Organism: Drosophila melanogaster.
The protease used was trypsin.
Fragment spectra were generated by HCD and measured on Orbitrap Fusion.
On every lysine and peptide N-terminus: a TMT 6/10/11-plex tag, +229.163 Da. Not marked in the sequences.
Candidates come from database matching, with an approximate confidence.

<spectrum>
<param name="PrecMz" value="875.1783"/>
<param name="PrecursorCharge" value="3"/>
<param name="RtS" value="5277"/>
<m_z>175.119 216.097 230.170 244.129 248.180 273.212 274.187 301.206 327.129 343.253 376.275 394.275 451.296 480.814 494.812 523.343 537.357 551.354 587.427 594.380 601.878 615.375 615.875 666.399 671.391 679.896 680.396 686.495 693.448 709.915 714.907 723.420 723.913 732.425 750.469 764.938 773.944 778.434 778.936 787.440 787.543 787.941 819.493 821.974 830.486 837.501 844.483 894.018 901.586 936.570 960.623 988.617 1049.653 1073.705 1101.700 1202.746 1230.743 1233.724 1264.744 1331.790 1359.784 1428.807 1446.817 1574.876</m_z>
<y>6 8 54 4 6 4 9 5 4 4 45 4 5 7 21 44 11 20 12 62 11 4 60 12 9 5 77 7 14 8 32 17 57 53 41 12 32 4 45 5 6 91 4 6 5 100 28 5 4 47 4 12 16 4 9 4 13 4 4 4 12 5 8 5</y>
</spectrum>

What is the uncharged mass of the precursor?
Multiplying (m/z − 1.00728) by 3 gives a neutral mass of 2622.513 Da.

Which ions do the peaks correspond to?
376.275 is y(1)+ +K; 523.343 is y(2)+ +F; 594.380 is y(3)+ +A; 693.448 is y(4)+ +V; 750.469 is y(5)+ +G; 837.501 is y(6)+ +S; 936.570 is y(7)+ +V; 1049.653 is y(8)+ +L; 1264.744 is y(10)+ +SQ; 587.427 is b(1)+ +K; 686.495 is b(2)+ +V; 787.543 is b(3)+ +T; 394.275 is b(3)++; 901.586 is b(5)+ +GG; 451.296 is b(5)++; 988.617 is b(6)+ +S; 494.812 is b(6)++; 1101.700 is b(7)+ +L; 551.354 is b(7)++; 1230.743 is b(8)+ +E; 615.875 is b(8)++; 1359.784 is b(9)+ +E; 680.396 is b(9)++; 1446.817 is b(10)+ +S; 723.913 is b(10)++; 1574.876 is b(11)+ +Q; 787.941 is b(11)++; 844.483 is b(12)++ +L; 894.018 is b(13)++ +V; 819.493 is y(6)-H2O+; 671.391 is b(9)-H2O++; 1428.807 is b(10)-H2O+; 714.907 is b(10)-H2O++; 778.936 is b(11)-H2O++; 960.623 is a(6)+; 1073.705 is a(7)+; 1202.746 is a(8)+; 1331.790 is a(9)+; 216.097 is internal SQ; 244.129 is internal VSG; 230.170 is intact tag

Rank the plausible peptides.
  KVTGGSLEESQLVSGVAFK: confident, 99%

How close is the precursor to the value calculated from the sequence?
The calculated m/z equals 875.1806; accordingly, the error equals -2.7 ppm.

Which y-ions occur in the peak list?
y1, y2, y3, y4, y5, y6, y7, y8 and y10.

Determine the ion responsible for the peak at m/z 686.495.
The signal at m/z 686.495 is annotated b(2)+: the first 2 residues (KV), charge 1+.

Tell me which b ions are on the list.
b1, b2, b3, b5, b6, b7, b8, b9, b10, b11, b12 and b13.